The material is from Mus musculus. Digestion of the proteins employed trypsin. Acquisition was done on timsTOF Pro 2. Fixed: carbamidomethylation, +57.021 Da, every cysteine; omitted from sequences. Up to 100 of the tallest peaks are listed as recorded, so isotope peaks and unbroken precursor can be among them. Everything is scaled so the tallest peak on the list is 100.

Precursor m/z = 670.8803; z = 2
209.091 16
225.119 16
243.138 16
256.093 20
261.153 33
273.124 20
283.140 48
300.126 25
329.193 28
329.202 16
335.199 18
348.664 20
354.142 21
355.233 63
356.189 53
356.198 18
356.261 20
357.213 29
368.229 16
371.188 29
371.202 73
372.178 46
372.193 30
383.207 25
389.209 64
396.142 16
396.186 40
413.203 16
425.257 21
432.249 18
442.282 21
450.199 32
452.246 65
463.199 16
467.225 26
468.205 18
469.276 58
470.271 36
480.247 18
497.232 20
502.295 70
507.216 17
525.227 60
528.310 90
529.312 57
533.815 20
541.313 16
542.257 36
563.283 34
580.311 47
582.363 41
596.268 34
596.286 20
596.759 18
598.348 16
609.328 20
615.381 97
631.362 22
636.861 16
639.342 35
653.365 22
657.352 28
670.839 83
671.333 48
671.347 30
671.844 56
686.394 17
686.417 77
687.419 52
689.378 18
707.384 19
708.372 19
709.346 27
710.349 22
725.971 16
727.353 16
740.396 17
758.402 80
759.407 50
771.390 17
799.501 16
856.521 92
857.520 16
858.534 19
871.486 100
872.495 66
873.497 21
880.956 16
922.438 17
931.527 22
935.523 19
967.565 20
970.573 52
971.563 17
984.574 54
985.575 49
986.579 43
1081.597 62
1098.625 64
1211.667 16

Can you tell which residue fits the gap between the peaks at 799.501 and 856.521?
Measured gap 57.020 versus residue mass 57.021: a match to glycine (G).

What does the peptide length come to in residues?
Its length is 12 residues.

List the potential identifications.
IEQNGLALIQNK (0.99)

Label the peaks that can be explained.
* 225.119 = b2-H2O
* 243.138 = b2
* 261.153 = y2
* 335.199 = y6-NH3++
* 355.233 = int. LIQ
* 356.189 = int. IQN
* 371.188 = b3
* 371.202 = y3-H2O
* 372.193 = y3-NH3
* 389.209 = y3
* 467.225 = b4-H2O
* 468.205 = b4-NH3
* 469.276 = int. LIQN
* 502.295 = y4
* 525.227 = b5-NH3
* 541.313 = y10-NH3++
* 542.257 = b5
* 598.348 = y5-NH3
* 615.381 = y5
* 686.417 = y6
* 687.419 = y6 isotope
* 708.372 = b7-H2O
* 709.346 = b7-NH3
* 710.349 = b7-NH3 isotope
* 799.501 = y7
* 856.521 = y8
* 857.520 = y8 isotope
* 935.523 = b9-NH3
* 970.573 = y9
* 1081.597 = y10-NH3
* 1098.625 = y10

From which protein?
Nesprin-1 (Syne1, Q6ZWR6), residues 7084 to 7095.

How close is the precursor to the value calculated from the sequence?
A theoretical m/z of 670.8803 puts the error at +0.1 ppm.

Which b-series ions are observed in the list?
b2, b3 and b5.